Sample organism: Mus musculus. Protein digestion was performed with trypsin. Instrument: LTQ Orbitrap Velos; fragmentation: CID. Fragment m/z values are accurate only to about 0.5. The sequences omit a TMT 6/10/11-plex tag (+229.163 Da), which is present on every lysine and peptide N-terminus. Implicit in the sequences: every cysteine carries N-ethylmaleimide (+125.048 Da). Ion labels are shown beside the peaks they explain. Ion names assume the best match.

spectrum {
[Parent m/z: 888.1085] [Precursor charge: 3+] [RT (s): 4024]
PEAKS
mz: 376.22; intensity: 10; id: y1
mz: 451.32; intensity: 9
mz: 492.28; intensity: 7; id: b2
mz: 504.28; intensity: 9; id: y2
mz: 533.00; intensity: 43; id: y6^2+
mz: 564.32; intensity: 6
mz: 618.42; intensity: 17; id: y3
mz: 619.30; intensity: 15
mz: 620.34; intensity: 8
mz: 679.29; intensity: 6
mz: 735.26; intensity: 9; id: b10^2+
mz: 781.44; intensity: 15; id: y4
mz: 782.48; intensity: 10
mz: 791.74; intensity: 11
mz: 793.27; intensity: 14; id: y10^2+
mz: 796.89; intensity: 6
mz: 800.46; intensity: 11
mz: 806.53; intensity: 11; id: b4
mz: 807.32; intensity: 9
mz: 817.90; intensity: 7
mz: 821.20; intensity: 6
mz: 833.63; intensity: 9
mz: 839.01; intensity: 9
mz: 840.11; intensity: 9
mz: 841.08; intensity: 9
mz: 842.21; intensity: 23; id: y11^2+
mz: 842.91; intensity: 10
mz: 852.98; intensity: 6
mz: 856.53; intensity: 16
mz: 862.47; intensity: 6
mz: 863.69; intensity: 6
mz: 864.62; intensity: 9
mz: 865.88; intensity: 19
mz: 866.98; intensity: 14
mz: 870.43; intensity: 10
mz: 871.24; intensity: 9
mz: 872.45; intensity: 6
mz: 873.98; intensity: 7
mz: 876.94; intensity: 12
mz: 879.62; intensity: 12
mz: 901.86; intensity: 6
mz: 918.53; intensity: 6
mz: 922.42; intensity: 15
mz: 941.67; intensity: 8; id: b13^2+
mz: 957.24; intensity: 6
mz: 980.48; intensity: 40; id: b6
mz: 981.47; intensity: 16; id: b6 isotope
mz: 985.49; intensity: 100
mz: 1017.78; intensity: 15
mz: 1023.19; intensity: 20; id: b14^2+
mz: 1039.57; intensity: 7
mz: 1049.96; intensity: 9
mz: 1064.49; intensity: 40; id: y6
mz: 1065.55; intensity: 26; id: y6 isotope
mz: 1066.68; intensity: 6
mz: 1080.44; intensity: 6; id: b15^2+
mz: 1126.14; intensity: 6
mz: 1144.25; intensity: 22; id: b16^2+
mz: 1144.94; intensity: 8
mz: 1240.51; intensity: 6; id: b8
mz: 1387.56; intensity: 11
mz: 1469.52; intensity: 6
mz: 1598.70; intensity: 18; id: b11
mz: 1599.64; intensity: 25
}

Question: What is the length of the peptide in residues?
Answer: The peptide is 17 residues long.

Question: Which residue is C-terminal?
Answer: K (lysine).

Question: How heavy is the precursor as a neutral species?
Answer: The neutral mass is 2661.304 Da, from (m/z − 1.00728) × 3.

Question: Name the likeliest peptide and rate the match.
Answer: YVWQSSPYNDEPWYNQK [very high]

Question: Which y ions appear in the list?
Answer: y1, y2, y3, y4, y6, y10 and y11.

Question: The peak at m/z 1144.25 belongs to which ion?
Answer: That's b16^2+ at m/z 1144.25, in other words the first 16 residues (YVWQSSPYNDEPWYNQ), charge 2+.

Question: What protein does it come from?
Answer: Phospholipid-transporting ATPase 11C (Atp11c, Q9QZW0), residues 311 to 327.